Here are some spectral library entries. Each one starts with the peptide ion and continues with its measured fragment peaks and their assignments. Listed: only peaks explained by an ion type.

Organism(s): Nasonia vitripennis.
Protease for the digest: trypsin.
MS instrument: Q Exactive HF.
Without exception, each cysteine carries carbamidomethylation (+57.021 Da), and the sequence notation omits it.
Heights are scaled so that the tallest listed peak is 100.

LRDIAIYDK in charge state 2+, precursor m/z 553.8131
84.081 28 immonium K-NH3
86.097 59 immonium L/I
129.102 100 y1-H2O
130.086 17 y1-NH3
136.075 30 immonium Y
147.112 35 y1
262.139 18 y2
425.202 9 y3
569.340 11 b5
654.427 7 a6
682.425 19 b6
845.494 10 b7
960.514 13 b8
Match probability: 0.99